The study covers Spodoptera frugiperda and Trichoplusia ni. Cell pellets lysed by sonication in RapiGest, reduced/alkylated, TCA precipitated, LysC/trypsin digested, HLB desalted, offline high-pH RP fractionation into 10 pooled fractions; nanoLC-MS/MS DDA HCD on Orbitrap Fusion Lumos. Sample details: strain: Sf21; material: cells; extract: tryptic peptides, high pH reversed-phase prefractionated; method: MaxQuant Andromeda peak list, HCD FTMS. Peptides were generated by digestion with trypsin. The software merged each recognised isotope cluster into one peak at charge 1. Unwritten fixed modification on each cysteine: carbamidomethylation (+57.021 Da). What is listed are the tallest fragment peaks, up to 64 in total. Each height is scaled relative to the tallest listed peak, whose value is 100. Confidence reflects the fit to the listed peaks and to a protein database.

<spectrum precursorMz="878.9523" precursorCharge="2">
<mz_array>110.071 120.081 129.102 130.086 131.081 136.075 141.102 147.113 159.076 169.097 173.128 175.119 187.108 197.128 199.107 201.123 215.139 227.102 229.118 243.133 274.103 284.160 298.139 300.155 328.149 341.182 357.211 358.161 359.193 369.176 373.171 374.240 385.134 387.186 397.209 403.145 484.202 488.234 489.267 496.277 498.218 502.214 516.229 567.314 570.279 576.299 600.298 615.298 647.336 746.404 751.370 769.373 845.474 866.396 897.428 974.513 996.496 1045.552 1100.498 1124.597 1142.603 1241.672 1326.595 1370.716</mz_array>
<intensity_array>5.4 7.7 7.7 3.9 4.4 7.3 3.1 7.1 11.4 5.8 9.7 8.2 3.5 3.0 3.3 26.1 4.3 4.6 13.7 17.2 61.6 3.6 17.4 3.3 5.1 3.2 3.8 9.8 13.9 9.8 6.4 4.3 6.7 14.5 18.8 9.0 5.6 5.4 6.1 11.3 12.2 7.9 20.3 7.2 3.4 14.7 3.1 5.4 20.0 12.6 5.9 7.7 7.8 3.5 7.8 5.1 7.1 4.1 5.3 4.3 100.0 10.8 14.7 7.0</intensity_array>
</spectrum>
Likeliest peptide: SADIEVPAEVVASDQVK (prob. 99%)
Modifications: none | Theoretical neutral mass: 1755.8891 Da | Bonds covered: 14 of 16 | Neutral mass: 1755.890 Da | Order not shown by the fragments: S1-A2, Q15-V16
Peak annotations: 129.102 (y1-18), 130.086 (y1-17), 131.081 (a2), 141.102 (int. PA-28), 147.113 (y1), 159.076 (b2), 169.097 (int. PA), 197.128 (int. VP), 201.123 (int. DI-28), 215.139 (int. IE-28), 229.118 (int. DI), 243.133 (int. IE), 274.103 (b3), 298.139 (int. PAE), 300.155 (int. ADI), 357.211 (y3-17), 358.161 (int. DIE), 359.193 (a4), 369.176 (b4-18), 373.171 (int. VASD), 374.240 (y3), 387.186 (b4), 397.209 (int. EVPA), 488.234 (a5), 489.267 (y4), 496.277 (int. PAEVV), 498.218 (b5-18), 516.229 (b5), 567.314 (int. PAEVVA), 576.299 (y5), 615.298 (b6), 647.336 (y6), 746.404 (y7), 845.474 (y8), 974.513 (y9), 1045.552 (y10), 1124.597 (y11-18), 1142.603 (y11), 1241.672 (y12), 1370.716 (y13)